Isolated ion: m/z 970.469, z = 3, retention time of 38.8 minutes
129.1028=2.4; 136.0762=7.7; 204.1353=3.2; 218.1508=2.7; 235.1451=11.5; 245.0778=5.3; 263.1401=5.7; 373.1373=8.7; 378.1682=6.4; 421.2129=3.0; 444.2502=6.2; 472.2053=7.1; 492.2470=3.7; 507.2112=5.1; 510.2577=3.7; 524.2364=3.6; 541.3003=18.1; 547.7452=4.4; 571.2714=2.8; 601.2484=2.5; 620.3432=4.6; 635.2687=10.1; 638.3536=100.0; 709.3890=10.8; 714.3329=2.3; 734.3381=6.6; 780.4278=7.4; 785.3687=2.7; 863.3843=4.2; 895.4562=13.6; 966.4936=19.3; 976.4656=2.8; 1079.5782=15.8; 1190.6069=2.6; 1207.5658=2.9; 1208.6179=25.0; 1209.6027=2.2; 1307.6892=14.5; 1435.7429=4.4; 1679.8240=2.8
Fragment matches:
  204.14 y2 +GK
  547.75 b10^2+
  1207.57 b11 +I
  129.10 y1-H2O
  472.21 b5-H2O
  571.27 b6-H2O
  136.08 immonium Y
Candidate peptides:
1. TGHGHVNYNNIPSVM(+15.99)YSHPEVAWVGK (60%)

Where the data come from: Species: Saccharomyces cerevisiae. Sample details: material: mitochondria; genotype: fmp40 deletion; method: Orbitrap Exploris 480, DDA positive mode. enzyme=trypsin. Precursors were fragmented using HCD.